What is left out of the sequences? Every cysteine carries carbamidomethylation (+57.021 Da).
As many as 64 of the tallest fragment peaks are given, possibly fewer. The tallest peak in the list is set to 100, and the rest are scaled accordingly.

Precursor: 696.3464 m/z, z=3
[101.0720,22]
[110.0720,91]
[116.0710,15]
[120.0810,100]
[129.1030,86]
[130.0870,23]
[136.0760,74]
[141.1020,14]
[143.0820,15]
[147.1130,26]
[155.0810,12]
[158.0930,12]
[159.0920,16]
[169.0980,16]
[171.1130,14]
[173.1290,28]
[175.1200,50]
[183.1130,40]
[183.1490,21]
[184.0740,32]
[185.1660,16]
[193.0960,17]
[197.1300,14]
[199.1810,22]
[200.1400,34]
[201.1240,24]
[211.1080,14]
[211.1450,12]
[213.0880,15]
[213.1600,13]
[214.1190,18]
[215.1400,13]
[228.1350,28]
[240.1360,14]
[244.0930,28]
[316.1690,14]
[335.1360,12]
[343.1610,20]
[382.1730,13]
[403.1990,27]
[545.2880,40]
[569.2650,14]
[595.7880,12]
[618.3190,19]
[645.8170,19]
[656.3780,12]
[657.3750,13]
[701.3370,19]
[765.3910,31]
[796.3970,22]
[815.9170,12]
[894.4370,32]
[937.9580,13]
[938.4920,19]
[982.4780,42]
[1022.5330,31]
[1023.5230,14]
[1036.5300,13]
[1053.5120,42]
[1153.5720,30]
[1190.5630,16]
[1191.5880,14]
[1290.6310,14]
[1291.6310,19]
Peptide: GGVNEVLQHMKEFSEQVR
Posterior probability: 99%
Mods: none
Calculated mass: 2086.0266 Da
Share of listed intensity explained: 34%
Protein: Glucose-6-phosphate isomerase (pgi-1, Q7S986)
Location: 132-149
Taxon: Neurospora crassa
Neutral mass: 2086.017 Da
Residues whose order the peaks leave open: G1-V3, N4-E5, V6-Q8, S14-V17
Explained peaks: imm. Q at 101.0720, imm. H at 110.0720, imm. F at 120.0810, y1-NH3+ at 158.0930, y1+ at 175.1200, b3+ at 214.1190, internal VNE at 343.1610, y5+ at 618.3190, y10++ at 645.8170, y11-NH3++ at 701.3370, y6+ at 765.3910, y13++ at 815.9170, y7+ at 894.4370, y8+ at 1022.5330, y9+ at 1153.5720, y10+ at 1290.6310, y10+ 13C at 1291.6310

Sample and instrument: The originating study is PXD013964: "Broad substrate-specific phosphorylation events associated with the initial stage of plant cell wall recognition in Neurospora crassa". The biological material was derived from Neurospora crassa. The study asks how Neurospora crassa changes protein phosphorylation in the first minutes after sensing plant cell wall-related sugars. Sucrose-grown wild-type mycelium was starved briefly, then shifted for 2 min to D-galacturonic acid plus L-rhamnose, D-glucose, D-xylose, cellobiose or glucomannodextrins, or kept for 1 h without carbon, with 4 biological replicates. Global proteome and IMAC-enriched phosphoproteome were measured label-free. Sample conditions: strain: FGSC 2489; genotype: wild type; medium: Vogel's salts, pre-grown on 2% sucrose; treatment: cellobiose; dose: 0.5%; time: 2 minute. Digestion enzyme: trypsin. Instrument = Q Exactive.